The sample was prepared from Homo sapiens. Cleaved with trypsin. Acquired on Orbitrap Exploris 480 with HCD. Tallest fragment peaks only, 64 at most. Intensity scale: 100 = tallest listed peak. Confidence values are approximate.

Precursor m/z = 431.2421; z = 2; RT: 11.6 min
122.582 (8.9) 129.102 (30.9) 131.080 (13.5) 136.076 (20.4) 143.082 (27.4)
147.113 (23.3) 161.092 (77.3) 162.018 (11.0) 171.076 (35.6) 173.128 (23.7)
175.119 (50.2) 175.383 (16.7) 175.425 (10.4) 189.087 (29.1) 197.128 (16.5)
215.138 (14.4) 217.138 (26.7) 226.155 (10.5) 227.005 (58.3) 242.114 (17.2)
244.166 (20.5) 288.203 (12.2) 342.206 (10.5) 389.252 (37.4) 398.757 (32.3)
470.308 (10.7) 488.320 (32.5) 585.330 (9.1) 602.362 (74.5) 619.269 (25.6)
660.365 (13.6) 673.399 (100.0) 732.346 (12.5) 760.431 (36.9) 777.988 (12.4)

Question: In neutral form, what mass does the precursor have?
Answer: (m/z − 1.00728) × 2 = 860.470 Da.

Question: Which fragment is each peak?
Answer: 161.092: a2 | 171.076: b2-H2O | 175.119: y1 | 189.087: b2 | 197.128: internal-TI-H2O | 215.138: internal-TI | 242.114: b3-H2O | 288.203: y2 | 389.252: y3 | 470.308: y4-H2O | 488.320: y4 | 585.330: y5-NH3 | 602.362: y5 | 673.399: y6 | 760.431: y7

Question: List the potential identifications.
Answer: TSANVTIR (confidence 99%)

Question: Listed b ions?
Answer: b2.

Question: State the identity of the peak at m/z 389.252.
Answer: m/z 389.252 is y3: the last 3 residues (TIR), charge 1+.